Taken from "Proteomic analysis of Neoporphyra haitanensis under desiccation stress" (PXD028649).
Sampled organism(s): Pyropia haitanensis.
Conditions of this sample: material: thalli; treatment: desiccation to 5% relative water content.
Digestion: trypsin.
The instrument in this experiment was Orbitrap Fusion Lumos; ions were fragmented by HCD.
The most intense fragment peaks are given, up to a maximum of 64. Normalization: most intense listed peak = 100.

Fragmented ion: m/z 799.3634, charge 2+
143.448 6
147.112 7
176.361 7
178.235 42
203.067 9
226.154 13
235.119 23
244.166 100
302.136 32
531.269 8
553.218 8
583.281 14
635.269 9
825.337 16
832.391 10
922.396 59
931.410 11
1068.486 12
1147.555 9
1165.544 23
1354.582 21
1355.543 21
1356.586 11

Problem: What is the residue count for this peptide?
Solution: Residue count: 15.

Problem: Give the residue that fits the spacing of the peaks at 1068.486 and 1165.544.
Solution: The separation is 97.058, consistent with proline (P) at residue mass 97.053.

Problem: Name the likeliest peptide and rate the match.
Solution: SDVMPHVEGDATDPK, probability 99%

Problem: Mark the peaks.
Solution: 147.112 [y1]; 244.166 [y2]; 531.269 [y5]; 1068.486 [y10]; 1165.544 [y11]; 583.281 [y11++]; 203.067 [b2]; 302.136 [b3]; 1354.582 [b13]; 226.154 [y2-H2O]; 1147.555 [y11-H2O]; 235.119 [int PH]

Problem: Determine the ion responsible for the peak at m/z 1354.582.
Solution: The ion observed at m/z 1354.582 is b13. It represents the first 13 residues (SDVMPHVEGDATD), charge 1+.